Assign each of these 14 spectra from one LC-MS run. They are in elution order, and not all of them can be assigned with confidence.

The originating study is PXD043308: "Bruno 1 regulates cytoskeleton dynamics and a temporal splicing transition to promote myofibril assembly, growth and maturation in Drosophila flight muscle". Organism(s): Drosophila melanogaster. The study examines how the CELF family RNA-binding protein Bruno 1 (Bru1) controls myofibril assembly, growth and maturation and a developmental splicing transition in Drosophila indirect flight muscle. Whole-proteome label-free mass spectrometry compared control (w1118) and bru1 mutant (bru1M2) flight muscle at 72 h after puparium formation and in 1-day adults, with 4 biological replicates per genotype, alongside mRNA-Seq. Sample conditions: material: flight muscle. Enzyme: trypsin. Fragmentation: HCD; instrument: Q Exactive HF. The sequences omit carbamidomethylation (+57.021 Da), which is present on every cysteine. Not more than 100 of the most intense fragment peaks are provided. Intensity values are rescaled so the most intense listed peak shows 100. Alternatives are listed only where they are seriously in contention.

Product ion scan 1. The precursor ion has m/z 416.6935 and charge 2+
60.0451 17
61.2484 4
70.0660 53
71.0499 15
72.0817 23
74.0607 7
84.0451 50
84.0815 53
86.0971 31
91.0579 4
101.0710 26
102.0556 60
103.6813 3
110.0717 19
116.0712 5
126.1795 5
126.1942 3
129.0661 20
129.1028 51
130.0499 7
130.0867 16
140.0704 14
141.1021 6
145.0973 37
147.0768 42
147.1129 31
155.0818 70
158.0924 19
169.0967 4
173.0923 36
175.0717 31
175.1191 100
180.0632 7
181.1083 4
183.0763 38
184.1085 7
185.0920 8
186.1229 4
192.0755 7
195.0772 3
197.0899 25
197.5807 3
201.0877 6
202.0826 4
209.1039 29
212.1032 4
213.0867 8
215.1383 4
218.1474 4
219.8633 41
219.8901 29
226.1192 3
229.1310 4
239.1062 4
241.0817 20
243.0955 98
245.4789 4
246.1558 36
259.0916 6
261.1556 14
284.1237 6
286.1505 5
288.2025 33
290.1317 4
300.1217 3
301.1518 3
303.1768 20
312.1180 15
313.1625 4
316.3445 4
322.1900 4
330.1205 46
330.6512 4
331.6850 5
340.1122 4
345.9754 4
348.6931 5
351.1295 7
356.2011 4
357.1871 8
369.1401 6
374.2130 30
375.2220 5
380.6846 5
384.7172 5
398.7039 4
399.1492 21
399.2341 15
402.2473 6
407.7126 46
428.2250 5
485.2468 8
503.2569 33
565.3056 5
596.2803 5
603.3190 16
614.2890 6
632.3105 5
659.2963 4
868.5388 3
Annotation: 84.0451 is imm(E-18) | 101.0710 is imm(Q) | 102.0556 is a1 | 158.0924 is y1-17 | 173.0923 is a2 | 175.1191 is y1 | 183.0763 is b2-18 | 201.0877 is b2 | 229.1310 is y2-17 | 246.1558 is y2 | 312.1180 is b3-18 | 356.2011 is y3-18 | 357.1871 is y3-17 | 374.2130 is y3 | 485.2468 is y4-18 | 503.2569 is y4 | 614.2890 is y5-18
Peptide: EAEEQAR - 0.99

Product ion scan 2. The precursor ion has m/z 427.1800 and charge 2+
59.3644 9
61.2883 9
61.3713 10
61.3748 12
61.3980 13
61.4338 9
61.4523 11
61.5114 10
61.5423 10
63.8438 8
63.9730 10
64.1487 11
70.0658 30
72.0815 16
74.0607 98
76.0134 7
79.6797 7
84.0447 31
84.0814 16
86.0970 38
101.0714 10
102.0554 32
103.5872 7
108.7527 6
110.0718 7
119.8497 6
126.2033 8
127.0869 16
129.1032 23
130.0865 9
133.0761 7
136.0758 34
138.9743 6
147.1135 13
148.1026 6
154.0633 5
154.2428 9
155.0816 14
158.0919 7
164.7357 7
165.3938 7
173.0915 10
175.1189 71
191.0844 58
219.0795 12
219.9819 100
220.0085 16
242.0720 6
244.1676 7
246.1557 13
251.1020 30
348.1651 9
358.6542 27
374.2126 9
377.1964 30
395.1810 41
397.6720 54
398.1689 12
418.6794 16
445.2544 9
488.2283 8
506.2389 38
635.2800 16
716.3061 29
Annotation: 84.0447 is imm(E-18) | 102.0554 is imm(E) | 155.0816 is b2-64 | 158.0919 is y1-17 | 175.1189 is y1 | 191.0844 is a2 | 219.0795 is b2 | 246.1557 is y2 | 377.1964 is y3 | 395.1810 is precursor-64^2+ | 488.2283 is y4-18 | 506.2389 is y4 | 635.2800 is y5
Peptide: M[+15.9949]AEEMAR - 0.99

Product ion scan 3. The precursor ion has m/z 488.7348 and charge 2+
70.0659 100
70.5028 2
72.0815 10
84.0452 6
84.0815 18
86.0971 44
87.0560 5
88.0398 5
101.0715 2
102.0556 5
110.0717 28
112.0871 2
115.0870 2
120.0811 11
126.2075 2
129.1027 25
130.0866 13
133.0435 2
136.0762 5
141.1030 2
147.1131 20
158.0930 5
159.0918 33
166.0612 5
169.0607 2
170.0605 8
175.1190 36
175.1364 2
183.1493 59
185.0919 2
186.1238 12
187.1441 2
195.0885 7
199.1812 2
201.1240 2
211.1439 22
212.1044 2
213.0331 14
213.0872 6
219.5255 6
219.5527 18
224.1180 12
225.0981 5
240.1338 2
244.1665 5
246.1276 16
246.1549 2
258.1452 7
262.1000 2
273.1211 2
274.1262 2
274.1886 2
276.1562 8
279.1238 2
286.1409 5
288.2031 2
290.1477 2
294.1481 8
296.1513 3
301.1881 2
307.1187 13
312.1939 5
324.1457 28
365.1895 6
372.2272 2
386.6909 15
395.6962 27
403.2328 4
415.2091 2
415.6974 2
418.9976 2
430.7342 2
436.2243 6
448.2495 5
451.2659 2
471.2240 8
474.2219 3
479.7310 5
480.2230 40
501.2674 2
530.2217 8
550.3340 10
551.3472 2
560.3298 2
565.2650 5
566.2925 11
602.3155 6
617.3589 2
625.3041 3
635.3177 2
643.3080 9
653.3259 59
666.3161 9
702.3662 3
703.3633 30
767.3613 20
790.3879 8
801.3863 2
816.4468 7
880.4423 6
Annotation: 86.0971 is imm(L/I) | 88.0398 is imm(D) | 110.0717 is imm(H) | 112.0871 is imm(R-17) | 136.0762 is imm(Y) | 158.0930 is y1-17 | 159.0918 is imm(W) | 175.1190 is y1 | 273.1211 is y2-17 | 290.1477 is y2 | 296.1513 is a2 | 324.1457 is b2 | 386.6909 is y6-18^2+ | 395.6962 is y6^2+ | 403.2328 is y3 | 479.7310 is precursor-18^2+ | 480.2230 is precursor-17^2+ | 566.2925 is y4 | 635.3177 is y5-18 | 653.3259 is y5 | 790.3879 is y6
Peptide: WHSYIDR - 0.99

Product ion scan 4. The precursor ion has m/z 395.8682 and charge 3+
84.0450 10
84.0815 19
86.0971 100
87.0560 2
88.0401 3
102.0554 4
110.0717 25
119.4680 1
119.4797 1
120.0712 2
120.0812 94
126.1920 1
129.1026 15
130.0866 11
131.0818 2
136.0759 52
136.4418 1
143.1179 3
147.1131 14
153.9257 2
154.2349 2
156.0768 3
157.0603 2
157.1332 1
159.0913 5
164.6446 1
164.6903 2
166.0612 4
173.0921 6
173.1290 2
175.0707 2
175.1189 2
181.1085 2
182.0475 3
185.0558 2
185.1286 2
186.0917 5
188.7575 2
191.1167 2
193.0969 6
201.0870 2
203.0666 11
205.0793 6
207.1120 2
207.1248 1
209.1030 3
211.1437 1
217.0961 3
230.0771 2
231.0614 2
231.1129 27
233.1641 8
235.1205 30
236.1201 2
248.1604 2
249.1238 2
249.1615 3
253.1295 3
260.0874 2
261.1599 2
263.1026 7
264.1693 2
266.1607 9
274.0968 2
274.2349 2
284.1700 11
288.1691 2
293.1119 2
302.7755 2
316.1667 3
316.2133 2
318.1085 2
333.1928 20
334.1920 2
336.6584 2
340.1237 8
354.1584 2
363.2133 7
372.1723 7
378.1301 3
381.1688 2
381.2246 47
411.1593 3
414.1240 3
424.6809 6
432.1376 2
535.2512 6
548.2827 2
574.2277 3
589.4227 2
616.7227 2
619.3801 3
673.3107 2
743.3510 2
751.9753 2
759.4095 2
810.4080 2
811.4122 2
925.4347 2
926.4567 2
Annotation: 84.0815 is imm(K-17) | 86.0971 is imm(L/I) | 87.0560 is imm(N) | 88.0401 is imm(D) | 110.0717 is imm(H) | 120.0812 is imm(F) | 129.1026 is y1-18 | 130.0866 is y1-17 | 147.1131 is y1 | 191.1167 is y3^2+ | 203.0666 is internal DD-28 | 207.1248 is internal PH-28 | 211.1437 is internal IP | 230.0771 is internal DN | 231.0614 is internal DD | 233.1641 is a2 | 235.1205 is internal PH | 261.1599 is b2 | 263.1026 is internal FD | 266.1607 is y2-18 | 284.1700 is y2 | 363.2133 is y3-18 | 378.1301 is internal FDD | 381.2246 is y3 | 432.1376 is internal DDNS | 810.4080 is y7 | 925.4347 is y8
Peptide: IFDDNSIPHK - 0.99

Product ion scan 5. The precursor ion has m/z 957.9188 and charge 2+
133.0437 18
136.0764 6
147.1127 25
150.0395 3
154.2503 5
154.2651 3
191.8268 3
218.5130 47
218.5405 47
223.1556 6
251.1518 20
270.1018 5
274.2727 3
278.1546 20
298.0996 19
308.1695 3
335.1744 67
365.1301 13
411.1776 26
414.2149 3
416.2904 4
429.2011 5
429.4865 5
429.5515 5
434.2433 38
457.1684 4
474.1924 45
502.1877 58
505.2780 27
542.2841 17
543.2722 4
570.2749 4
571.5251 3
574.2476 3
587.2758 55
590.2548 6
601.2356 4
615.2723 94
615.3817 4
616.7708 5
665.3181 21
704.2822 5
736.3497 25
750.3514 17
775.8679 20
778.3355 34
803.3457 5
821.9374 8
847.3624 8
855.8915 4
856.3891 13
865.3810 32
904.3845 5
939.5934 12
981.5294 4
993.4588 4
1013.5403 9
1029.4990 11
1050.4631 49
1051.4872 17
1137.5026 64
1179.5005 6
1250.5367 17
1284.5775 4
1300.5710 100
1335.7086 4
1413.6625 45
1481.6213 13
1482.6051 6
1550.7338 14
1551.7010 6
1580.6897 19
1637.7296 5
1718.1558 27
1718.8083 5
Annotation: 133.0437 is imm(C(cam)) | 136.0764 is imm(Y) | 147.1127 is y1 | 223.1556 is internal HL-28 | 251.1518 is internal HL | 270.1018 is internal CH-28 | 278.1546 is y2 | 298.0996 is internal CH | 335.1744 is y3 | 365.1301 is b3 | 414.2149 is internal HLY | 434.2433 is y4 | 474.1924 is a4 | 502.1877 is b4 | 505.2780 is y5 | 574.2476 is internal CHLY | 587.2758 is a5 | 590.2548 is b10^2+ | 615.2723 is b5 | 616.7708 is b11-18^2+ | 665.3181 is y6 | 736.3497 is y7 | 775.8679 is y14^2+ | 778.3355 is b6 | 847.3624 is b7-18 | 855.8915 is y15^2+ | 865.3810 is b7 | 904.3845 is b8-18 | 993.4588 is y9 | 1050.4631 is b9 | 1137.5026 is y11 | 1179.5005 is b10 | 1250.5367 is b11 | 1300.5710 is y12 | 1413.6625 is y13 | 1481.6213 is b13 | 1550.7338 is y14 | 1580.6897 is b14
Peptide: GFCHLYSGQEACAVGMK - 0.99

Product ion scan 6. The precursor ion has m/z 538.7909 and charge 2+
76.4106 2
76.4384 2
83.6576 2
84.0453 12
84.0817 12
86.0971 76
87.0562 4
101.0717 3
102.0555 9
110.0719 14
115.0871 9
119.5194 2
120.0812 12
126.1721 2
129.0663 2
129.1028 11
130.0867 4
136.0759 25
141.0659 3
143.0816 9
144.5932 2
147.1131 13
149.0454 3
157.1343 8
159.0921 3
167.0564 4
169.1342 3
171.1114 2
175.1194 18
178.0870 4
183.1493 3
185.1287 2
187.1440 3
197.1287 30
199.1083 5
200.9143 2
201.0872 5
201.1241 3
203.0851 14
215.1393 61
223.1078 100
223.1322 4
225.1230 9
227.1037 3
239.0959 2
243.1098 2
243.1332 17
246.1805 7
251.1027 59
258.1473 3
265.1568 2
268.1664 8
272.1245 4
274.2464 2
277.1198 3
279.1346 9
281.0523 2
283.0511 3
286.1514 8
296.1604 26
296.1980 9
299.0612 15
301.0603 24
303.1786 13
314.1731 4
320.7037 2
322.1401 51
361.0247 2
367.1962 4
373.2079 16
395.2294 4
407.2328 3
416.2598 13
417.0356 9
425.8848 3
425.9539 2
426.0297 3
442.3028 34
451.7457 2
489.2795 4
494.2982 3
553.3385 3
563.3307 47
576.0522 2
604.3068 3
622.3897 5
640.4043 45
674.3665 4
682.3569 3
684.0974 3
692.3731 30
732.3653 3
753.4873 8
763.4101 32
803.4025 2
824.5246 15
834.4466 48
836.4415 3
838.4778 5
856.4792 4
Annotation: 84.0453 is imm(E-18) | 86.0971 is imm(L/I) | 101.0717 is imm(Q) | 102.0555 is a1 | 120.0812 is imm(F) | 175.1194 is y1 | 215.1393 is a2 | 225.1230 is b2-18 | 243.1332 is b2 | 272.1245 is internal AAE | 286.1514 is y2-17 | 296.1604 is b3-18 | 303.1786 is y2 | 314.1731 is b3 | 367.1962 is b4-18 | 373.2079 is y6-18^2+ | 416.2598 is y3 | 563.3307 is y4 | 674.3665 is y5-18 | 692.3731 is y5 | 763.4101 is y6 | 834.4466 is y7
Peptide: ELAAEFIQR - 0.99
Apparently also in the isolation window: SYALPTPVVK, 2+, precursor 537.81. Ions: 147.1131 is y1 | 246.1805 is y2 | 251.1027 is b2 | 322.1401 is b3 | 442.3028 is y4 | 640.4043 is y6 | 753.4873 is y7 | 824.5246 is y8

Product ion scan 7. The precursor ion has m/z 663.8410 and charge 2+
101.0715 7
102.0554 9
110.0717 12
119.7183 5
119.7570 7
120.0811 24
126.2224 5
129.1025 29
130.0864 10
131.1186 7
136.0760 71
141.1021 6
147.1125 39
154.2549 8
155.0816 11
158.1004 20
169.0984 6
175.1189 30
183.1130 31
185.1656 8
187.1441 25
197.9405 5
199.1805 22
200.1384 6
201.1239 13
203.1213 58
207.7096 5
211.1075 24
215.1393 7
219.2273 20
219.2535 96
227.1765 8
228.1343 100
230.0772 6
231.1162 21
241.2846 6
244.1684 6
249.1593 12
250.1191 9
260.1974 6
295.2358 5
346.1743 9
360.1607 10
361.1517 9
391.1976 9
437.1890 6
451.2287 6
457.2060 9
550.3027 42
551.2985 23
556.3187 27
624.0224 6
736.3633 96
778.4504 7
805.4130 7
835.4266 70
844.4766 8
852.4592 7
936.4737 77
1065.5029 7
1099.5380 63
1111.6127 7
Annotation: 102.0554 is imm(E) | 120.0811 is imm(F) | 136.0760 is imm(Y) | 175.1189 is y1 | 183.1130 is internal TV-18 | 200.1384 is a2 | 201.1239 is internal TV | 211.1075 is b2-17 | 228.1343 is b2 | 391.1976 is b3 | 451.2287 is y3 | 550.3027 is y4 | 736.3633 is y6 | 835.4266 is y7 | 936.4737 is y8 | 1099.5380 is y9
Peptide: LNYTVADVFER - 0.99

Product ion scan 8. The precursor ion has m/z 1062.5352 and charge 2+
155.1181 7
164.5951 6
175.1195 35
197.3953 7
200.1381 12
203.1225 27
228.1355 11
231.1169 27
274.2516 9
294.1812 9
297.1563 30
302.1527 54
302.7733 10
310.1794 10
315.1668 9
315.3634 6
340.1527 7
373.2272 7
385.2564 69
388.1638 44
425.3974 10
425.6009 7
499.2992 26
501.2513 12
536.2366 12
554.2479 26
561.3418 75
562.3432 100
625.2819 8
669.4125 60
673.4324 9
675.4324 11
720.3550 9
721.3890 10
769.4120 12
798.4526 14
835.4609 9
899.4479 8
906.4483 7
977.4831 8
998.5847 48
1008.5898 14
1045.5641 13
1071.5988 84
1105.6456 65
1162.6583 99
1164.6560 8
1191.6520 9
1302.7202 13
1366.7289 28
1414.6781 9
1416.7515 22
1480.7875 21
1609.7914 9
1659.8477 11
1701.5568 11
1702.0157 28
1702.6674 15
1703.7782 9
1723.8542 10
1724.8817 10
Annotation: 175.1195 is y1 | 203.1225 is a2 | 231.1169 is b2 | 302.1527 is b3 | 385.2564 is y3 | 499.2992 is y4 | 669.4125 is y6 | 798.4526 is y7 | 1008.5898 is y9 | 1105.6456 is y10 | 1162.6583 is y11 | 1302.7202 is y13-64 | 1366.7289 is y13 | 1609.7914 is y15 | 1659.8477 is y16-64 | 1723.8542 is y16
Peptide: VMAVNENGM[+15.9949]GPPLEGLNPIR - 0.99

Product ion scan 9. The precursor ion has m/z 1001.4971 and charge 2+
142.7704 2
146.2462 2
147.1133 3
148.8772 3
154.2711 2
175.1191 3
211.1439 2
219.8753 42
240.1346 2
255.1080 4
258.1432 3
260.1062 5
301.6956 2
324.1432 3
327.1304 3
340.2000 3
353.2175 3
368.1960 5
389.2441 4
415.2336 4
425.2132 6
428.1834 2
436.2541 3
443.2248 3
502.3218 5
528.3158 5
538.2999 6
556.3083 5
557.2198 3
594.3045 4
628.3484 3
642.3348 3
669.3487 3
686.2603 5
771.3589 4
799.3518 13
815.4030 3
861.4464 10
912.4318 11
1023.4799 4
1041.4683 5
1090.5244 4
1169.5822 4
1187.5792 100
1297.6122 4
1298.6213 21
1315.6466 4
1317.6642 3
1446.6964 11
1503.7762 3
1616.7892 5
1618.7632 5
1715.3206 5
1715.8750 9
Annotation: 147.1133 is y1 | 255.1080 is b4-18 | 258.1432 is y2-18 | 260.1062 is internal MQ | 327.1304 is internal PGGD | 368.1960 is b5-18 | 389.2441 is y3 | 425.2132 is b6-18 | 443.2248 is b6 | 502.3218 is y4 | 528.3158 is a7 | 538.2999 is b7-18 | 556.3083 is b7 | 557.2198 is internal PGGDTE | 594.3045 is y11^2+ | 669.3487 is b8-18 | 815.4030 is b9 | 861.4464 is y7 | 1090.5244 is y10 | 1169.5822 is y11-18 | 1187.5792 is y11 | 1297.6122 is y12-18 | 1298.6213 is y12-17 | 1315.6466 is y12 | 1446.6964 is y13 | 1616.7892 is y15
Peptide: AGGSLGLMQPGGDTEELLEK - 0.99

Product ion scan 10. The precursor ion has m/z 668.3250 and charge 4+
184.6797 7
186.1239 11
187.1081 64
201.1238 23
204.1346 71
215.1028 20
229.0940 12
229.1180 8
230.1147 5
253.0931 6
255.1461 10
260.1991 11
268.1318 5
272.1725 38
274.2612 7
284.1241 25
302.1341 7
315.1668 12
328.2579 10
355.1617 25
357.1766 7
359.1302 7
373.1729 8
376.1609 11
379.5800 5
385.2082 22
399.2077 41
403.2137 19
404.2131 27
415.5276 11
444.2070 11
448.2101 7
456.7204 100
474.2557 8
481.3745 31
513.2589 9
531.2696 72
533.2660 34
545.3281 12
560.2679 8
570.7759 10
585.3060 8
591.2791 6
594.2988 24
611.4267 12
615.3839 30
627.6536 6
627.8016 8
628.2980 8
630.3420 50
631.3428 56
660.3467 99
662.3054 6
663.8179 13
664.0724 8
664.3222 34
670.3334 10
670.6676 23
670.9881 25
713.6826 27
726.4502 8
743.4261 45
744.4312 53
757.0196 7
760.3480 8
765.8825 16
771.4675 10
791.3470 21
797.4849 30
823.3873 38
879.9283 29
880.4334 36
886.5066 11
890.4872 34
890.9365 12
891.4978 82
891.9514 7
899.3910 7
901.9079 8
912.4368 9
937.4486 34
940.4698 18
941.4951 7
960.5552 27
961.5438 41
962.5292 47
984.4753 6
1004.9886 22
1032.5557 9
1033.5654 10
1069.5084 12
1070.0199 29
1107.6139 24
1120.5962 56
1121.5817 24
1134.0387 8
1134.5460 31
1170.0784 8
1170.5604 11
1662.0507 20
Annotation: 186.1239 is y2-18 | 187.1081 is y2-17 | 204.1346 is y2 | 315.1668 is y3-18 | 357.1766 is internal NLE | 399.2077 is b6^2+ | 404.2131 is y4 | 448.2101 is b7-17^2+ | 456.7204 is b7^2+ | 513.2589 is b8^2+ | 533.2660 is y5 | 570.7759 is b9^2+ | 594.2988 is b14^3+ | 627.8016 is b10^2+ | 628.2980 is b10^2+ iso1 | 660.3467 is b5 | 662.3054 is y6 | 663.8179 is precursor-18^4+ | 664.0724 is precursor-17^4+ | 670.3334 is b16^3+ | 670.9881 is y17^3+ | 765.8825 is y13^2+ | 791.3470 is y7 | 823.3873 is y14^2+ | 879.9283 is y15^2+ | 880.4334 is y15^2+ iso1 | 890.9365 is b14^2+ | 912.4368 is b7 | 937.4486 is y16^2+ | 940.4698 is b15^2+ | 1004.9886 is b16^2+ | 1069.5084 is b17^2+ | 1134.0387 is b18^2+
Peptide: FRNLEHDLDNLREQVEEEAEGK - 0.99

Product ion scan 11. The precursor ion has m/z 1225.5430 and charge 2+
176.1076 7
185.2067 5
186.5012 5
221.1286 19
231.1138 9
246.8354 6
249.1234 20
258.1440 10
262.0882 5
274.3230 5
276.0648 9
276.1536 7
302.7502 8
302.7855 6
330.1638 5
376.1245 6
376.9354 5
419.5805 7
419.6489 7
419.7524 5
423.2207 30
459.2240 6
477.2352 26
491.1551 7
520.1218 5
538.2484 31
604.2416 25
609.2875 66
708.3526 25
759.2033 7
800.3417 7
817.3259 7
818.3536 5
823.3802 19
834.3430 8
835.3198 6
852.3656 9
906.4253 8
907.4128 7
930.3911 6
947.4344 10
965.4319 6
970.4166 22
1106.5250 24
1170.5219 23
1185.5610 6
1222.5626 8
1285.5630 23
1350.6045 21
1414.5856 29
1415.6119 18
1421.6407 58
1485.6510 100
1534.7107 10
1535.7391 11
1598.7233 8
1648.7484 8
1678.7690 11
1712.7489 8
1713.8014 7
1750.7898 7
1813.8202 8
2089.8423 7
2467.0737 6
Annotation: 221.1286 is a2 | 231.1138 is b2-18 | 249.1234 is b2 | 258.1440 is y2-18 | 276.0648 is internal DC | 276.1536 is y2 | 330.1638 is internal TID | 376.1245 is internal CTN | 423.2207 is y3 | 459.2240 is b4-18 | 477.2352 is b4 | 491.1551 is internal DCTN | 538.2484 is y4 | 609.2875 is y5 | 708.3526 is y6 | 823.3802 is y7 | 834.3430 is b7-18 | 835.3198 is b7-17 | 852.3656 is b7 | 907.4128 is y16^2+ | 947.4344 is b8-18 | 965.4319 is b8 | 970.4166 is y8 | 1170.5219 is y10 | 1285.5630 is y11 | 1350.6045 is y12-64 | 1414.5856 is y12 | 1421.6407 is y13-64 | 1485.6510 is y13 | 1598.7233 is y14 | 1712.7489 is y15 | 1813.8202 is y16
Peptide: FTIDCTNIAEDSIM[+15.9949]DVADFEK - 0.99

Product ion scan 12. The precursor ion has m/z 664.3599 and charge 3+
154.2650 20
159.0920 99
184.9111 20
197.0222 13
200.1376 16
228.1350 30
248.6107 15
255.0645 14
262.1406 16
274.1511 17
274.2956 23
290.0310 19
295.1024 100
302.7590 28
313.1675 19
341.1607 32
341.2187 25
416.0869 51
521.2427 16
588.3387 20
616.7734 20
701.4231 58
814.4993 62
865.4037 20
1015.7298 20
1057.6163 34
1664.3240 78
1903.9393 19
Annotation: 159.0920 is imm(W) | 200.1376 is a2 | 228.1350 is b2 | 262.1406 is y2 | 341.1607 is internal PGW | 341.2187 is internal LIN | 521.2427 is b4-17 | 588.3387 is y5 | 701.4231 is y6 | 814.4993 is y7 | 1057.6163 is y9
Peptide: QVFYGLEPGWLINIVDK - 0.90

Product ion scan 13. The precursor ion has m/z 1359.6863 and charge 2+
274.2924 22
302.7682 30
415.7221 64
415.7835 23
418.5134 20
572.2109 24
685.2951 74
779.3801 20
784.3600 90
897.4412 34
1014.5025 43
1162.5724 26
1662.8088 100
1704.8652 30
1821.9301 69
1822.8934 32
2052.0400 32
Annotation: 572.2109 is b5 | 685.2951 is b6 | 784.3600 is b7 | 897.4412 is b8 | 1014.5025 is y8 | 1704.8652 is b15 | 1821.9301 is y15
Peptide: DDFHGLVLPAIHEIFPQFFFNSK - 0.60

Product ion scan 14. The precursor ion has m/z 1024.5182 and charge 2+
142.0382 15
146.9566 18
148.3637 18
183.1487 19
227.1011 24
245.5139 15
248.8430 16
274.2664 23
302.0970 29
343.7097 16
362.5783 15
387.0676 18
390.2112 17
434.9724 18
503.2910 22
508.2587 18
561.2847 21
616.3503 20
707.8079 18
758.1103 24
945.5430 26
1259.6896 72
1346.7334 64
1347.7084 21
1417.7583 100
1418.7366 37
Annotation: 390.2112 is y3 | 503.2910 is y4 | 945.5430 is y8 | 1259.6896 is y12 | 1346.7334 is y13 | 1417.7583 is y14
Peptide: GVDDMIASGSGILESLISQR - 0.90